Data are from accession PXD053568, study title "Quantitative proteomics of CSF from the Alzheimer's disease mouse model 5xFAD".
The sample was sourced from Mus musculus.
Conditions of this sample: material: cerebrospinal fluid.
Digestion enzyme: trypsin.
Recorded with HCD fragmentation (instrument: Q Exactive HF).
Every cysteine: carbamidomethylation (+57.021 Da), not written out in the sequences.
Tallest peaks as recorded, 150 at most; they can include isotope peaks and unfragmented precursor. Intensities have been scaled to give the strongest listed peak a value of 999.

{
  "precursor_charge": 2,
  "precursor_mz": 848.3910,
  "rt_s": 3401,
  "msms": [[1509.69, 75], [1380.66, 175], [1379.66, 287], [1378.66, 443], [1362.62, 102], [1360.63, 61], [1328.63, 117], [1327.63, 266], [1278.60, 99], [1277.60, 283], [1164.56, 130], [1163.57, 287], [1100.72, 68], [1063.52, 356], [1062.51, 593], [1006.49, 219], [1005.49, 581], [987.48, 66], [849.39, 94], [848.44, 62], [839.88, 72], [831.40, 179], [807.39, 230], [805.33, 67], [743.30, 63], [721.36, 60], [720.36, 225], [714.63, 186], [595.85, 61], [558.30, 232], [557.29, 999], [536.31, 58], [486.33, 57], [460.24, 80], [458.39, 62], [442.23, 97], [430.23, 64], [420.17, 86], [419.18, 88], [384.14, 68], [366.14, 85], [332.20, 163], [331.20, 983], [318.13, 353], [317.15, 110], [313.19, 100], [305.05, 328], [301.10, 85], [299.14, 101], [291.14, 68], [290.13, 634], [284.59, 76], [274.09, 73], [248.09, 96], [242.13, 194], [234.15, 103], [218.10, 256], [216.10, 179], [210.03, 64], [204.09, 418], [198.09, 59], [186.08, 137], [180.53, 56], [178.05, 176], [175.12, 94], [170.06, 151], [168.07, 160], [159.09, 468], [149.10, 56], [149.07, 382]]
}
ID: WMTNTGPTSYPEPSK 0.99
Mods: none | Molecular formula: C75H110N18O25S | Mass error: +3.8 ppm | Intensity explained: 67% | Cleavages seen: 12 of 14 | Taxon: Mus musculus
Fragment ions:
159.09 immonium W
198.09 TN-18 internal
216.10 TN internal
234.15 y2
290.13 a2
291.14 a2+i
299.14 TNT-18 internal
313.19 y3-18
317.15 TNT internal
318.13 b2
331.20 y3
332.20 y3+i
419.18 b3
442.23 y4-18
460.24 y4
557.29 y5
558.30 y5+i
720.36 y6
721.36 y6+i
807.39 y7
839.88 p-17^2
987.48 y9-18
1005.49 y9
1006.49 y9+i
1062.51 y10
1063.52 y10+i
1163.57 y11
1164.56 y11+i
1277.60 y12
1278.60 y12+i
1360.63 y13-18
1378.66 y13
1379.66 y13+i
1380.66 y13+2i
1509.69 y14